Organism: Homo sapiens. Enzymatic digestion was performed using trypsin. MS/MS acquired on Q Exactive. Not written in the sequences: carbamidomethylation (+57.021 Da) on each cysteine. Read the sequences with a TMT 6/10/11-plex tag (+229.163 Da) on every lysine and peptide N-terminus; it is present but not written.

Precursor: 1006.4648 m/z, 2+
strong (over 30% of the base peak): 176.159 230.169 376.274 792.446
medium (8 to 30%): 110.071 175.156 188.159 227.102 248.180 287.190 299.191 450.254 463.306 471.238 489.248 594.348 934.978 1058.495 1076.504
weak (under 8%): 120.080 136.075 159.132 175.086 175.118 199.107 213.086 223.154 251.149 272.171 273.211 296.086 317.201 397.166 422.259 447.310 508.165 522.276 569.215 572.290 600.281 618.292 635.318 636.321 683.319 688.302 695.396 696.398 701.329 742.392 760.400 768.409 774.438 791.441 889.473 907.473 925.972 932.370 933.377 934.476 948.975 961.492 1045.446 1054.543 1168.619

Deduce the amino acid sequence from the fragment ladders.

Neutral precursor mass: 2010.915 Da, from m/z 1006.4648 at charge 2+.

y ladder from the C-terminus, baseline water + proton = 19.018:
y1 376.274: +357.256 = K(+229.16)
y2 463.306: +87.032 = S
y3 594.348: +131.042 = M
y4 695.396: +101.048 = T
y5 792.446: +97.050 = P
y6 907.473: +115.027 = D
y7 1054.543: +147.070 = F
Remaining mass between the last y ion and MH+: 957.38 = an unassigned stretch

Stepping through the b ions from the N-terminus, beginning from a proton (1.007):
b1 397.166: +396.159 = S(+79.97) with the terminal +229.16
b3 569.215: +172.049 = perhaps D + G (order unknown)

Joining the ladders at b 569.215 and y 1054.543: 389.17 = an unassigned stretch

Reading, N- to C-terminus: S[Phospho](172.049 Da)(389.17 Da)FDPTMSK (unresolved stretches are given as masses).

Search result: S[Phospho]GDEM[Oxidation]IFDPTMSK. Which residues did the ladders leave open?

172.049 Da is GD, whose residues add up to 172.048.
389.17 Da is EM[Oxidation]I, whose residues add up to 389.162.
Calculated mass 2010.909 Da; observed 2010.915 Da.

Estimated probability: 0.99
Peak identities:
120.080 → immonium F
230.169 → tag ion
376.274 → y1
397.166 → b1
463.306 → y2
471.238 → b3-98
569.215 → b3
594.348 → y3
600.281 → b4-98
695.396 → y4
774.438 → y5-18
792.446 → y5
907.473 → y6
1054.543 → y7